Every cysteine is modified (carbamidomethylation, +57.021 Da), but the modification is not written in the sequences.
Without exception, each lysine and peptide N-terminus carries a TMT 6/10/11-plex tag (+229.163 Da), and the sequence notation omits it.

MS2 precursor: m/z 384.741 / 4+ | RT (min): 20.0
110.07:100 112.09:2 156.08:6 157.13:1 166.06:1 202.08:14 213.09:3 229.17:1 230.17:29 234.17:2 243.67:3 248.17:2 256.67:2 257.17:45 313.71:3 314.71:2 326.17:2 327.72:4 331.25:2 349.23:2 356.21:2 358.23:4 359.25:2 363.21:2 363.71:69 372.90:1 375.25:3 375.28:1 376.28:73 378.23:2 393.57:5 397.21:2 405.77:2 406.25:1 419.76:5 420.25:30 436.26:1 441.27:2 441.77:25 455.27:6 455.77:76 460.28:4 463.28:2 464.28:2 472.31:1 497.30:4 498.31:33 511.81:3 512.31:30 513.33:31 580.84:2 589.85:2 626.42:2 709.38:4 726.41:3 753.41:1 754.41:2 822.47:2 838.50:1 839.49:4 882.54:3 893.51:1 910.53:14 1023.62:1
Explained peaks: [(376.28, "y1 +K"), (513.33, "y2 +H"), (257.17, "y2²⁺"), (626.42, "y3 +I"), (313.71, "y3²⁺"), (349.23, "y4²⁺ +A"), (405.77, "y5²⁺ +L"), (463.28, "y6²⁺ +D"), (511.81, "y7²⁺ +P"), (358.23, "b1 +Q"), (726.41, "b4 +RPD"), (363.71, "b4²⁺"), (839.49, "b5 +L"), (420.25, "b5²⁺"), (910.53, "b6 +A"), (455.77, "b6²⁺"), (1023.62, "b7 +I"), (512.31, "b7²⁺"), (580.84, "b8²⁺ +H"), (359.25, "y1-NH3"), (497.30, "b2-NH3"), (709.38, "b4-NH3"), (822.47, "b5-NH3"), (893.51, "b6-NH3"), (882.54, "a6"), (213.09, "int. PD"), (326.17, "int. PDL"), (397.21, "int. PDLA"), (110.07, "immonium H"), (112.09, "immonium R-NH3"), (230.17, "intact tag")]
Likeliest peptide: QRPDLAIHK - almost certain, 99%
Monoisotopic mass: 1534.9349 Da
Intensity explained: 79%
Backbone bonds with an ion: 8 of 8
Precursor neutral mass: 1534.935 Da
Order not shown by the fragments: none

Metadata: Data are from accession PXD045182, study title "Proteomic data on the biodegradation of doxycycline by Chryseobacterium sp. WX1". Sample organism: Chryseobacterium sp. P567. Sample details: strain: WX1; material: cells; time: 24 h; medium: doxycycline degradation medium. Proteolysis was carried out with trypsin. MS/MS on Orbitrap Exploris 480, fragmentation by HCD.